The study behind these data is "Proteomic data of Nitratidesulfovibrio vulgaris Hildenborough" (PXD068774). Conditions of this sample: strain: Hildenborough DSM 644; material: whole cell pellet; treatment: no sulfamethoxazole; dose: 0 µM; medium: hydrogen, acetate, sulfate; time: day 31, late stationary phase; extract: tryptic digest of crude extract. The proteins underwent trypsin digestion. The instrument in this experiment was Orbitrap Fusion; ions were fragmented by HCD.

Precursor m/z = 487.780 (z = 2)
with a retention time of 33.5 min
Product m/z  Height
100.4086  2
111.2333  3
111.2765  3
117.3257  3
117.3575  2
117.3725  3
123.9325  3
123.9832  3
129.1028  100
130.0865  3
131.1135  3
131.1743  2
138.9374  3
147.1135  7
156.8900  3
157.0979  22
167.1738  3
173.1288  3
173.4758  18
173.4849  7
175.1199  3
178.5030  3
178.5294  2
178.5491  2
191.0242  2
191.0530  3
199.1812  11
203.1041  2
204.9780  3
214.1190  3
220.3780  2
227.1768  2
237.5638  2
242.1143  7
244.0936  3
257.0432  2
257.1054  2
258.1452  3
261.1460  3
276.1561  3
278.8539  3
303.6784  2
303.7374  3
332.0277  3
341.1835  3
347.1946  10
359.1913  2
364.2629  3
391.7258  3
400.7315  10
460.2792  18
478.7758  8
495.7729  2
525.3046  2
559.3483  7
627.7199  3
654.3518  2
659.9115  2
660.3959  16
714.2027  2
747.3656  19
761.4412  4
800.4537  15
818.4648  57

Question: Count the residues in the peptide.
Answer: Peptide length = 10 residues.

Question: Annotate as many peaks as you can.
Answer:
| m/z | ion |
|---|---|
| 147.11 | y1 |
| 276.16 | y2 |
| 347.19 | y3 |
| 460.28 | y4 |
| 559.35 | y5 |
| 660.40 | y6 |
| 761.44 | y7 |
| 818.46 | y8 |
| 157.10 | b2 |
| 214.12 | b3 |
| 130.09 | y1-NH3 |
| 258.15 | y2-H2O |
| 800.45 | y8-H2O |
| 400.73 | y8-H2O^2 |
| 129.10 | a2 |
| 478.78 | parent-H2O^2 |
| 203.10 | int(TT) |
| 359.19 | int(VGTT) |

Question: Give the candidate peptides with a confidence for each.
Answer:
1) GVGTTVLAEK: 0.99

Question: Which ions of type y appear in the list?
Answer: y1, y2, y3, y4, y5, y6, y7 and y8.